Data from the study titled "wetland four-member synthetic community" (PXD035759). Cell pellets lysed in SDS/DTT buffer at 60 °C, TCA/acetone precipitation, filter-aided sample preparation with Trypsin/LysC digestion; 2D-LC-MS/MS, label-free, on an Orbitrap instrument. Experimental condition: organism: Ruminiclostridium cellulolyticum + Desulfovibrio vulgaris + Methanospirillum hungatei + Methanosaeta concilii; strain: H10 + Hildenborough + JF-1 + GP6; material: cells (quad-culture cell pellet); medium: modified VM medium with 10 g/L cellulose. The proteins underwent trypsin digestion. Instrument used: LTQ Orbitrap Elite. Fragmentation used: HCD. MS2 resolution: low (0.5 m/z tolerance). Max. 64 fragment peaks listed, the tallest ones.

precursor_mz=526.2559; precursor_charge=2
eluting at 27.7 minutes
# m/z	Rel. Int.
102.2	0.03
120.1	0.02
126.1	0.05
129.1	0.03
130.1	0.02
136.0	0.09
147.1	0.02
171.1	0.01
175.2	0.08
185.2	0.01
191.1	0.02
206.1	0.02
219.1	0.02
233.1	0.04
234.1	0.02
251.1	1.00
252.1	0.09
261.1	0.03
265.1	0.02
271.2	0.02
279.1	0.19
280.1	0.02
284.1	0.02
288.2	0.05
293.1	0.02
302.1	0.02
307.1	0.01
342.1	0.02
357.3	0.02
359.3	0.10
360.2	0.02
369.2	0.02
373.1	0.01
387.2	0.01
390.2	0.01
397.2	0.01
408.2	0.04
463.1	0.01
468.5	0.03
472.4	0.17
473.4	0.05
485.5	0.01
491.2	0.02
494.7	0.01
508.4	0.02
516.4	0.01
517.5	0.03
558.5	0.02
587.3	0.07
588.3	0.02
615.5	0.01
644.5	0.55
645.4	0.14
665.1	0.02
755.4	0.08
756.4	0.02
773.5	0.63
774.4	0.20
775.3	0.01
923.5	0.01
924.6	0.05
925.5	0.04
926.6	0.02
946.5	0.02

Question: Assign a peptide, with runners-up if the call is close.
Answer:
1. DYEGDLAIR, 0.99

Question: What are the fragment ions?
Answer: imm. Y 136.0; y1 175.2; a2 251.1; b2-H2O 261.1; b2 279.1; y2 288.2; y3 359.3; y3 13C 360.2; b3 408.2; y4 472.4; y4 13C 473.4; p-H2O++ 517.5; y5 587.3; y5 13C 588.3; y6 644.5; y6 13C 645.4; y7-H2O 755.4; y7 773.5; y7 13C 774.4